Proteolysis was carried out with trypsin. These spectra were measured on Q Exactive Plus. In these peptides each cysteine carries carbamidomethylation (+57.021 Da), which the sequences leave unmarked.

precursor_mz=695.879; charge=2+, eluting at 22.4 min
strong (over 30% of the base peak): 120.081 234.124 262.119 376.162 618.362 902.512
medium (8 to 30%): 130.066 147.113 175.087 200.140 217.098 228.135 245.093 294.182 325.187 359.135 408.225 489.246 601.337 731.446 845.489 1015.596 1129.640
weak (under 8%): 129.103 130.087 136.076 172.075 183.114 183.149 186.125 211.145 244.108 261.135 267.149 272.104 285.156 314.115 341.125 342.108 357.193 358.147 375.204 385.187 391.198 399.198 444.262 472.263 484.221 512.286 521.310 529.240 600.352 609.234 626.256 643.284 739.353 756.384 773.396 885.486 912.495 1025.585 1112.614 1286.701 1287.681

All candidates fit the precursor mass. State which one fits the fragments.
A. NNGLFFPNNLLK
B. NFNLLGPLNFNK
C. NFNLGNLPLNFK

C; NFNLGNLPLNFK. b and y ions matched in the spectrum: 3 for A, 8 for B and 14 for C.

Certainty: 0.99
Assigned peaks:
ion	m/z
imm(F)	120.081
y1-18	129.103
y1-17	130.087
y1	147.113
internal LP-28	183.149
internal NL-28	200.140
internal LP	211.145
internal NL	228.135
a2	234.124
b2-18	244.108
b2-17	245.093
b2	262.119
internal NLG	285.156
y2	294.182
internal NLP	325.187
b3-18	358.147
b3-17	359.135
internal FNL	375.204
b3	376.162
y3-17	391.198
internal NLGN	399.198
y3	408.225
b4	489.246
y4	521.310
b5-17	529.240
y5-17	601.337
y5	618.362
b6-17	643.284
y6	731.446
b7	773.396
y7	845.489
y8-17	885.486
y8	902.512
y9	1015.596
y10-17	1112.614
y10	1129.640